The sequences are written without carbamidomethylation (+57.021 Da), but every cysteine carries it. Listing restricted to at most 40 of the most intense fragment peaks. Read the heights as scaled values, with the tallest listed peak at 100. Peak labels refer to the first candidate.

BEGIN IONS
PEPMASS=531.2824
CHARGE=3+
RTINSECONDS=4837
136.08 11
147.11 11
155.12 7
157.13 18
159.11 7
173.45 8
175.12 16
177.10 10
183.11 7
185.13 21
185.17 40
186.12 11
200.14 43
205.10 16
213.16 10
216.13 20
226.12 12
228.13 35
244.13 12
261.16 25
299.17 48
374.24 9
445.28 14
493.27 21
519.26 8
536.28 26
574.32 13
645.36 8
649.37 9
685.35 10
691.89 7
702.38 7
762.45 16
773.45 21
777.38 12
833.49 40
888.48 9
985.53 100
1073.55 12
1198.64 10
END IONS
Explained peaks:
147.11 → y(1)
177.10 → a(2)
205.10 → b(2)
244.13 → y(2)-17
261.16 → y(2)
299.17 → int ALN
374.24 → y(3)
445.28 → y(4)
574.32 → y(5)
685.35 → y(6)-17
702.38 → y(6)
777.38 → b(7)
1073.55 → y(9)
Top candidate: FGVSKEEIQEALNK - very high, 99%
PTMs: none
Error: +0.0 ppm
Explained intensity: 27%
Cleavages seen: 9 of 13
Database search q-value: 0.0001
Protein: UDP-N-acetylmuramate--L-alanine ligase (murC, Q8RDQ2)
Location: 295-308
Measured neutral mass: 1590.825 Da
Order not fixed by the main ion series: F1-G2, V3-K5

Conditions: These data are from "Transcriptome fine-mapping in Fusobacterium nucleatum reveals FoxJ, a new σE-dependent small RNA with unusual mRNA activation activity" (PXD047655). Derived from Fusobacterium nucleatum subsp. nucleatum ATCC 23726. Sample details: strain: ATCC 23726; material: cells; genome: NZ_CP028109.1. The protein sample was treated with trypsin for digestion. Spectra were acquired by HCD fragmentation; the instrument was Orbitrap Fusion.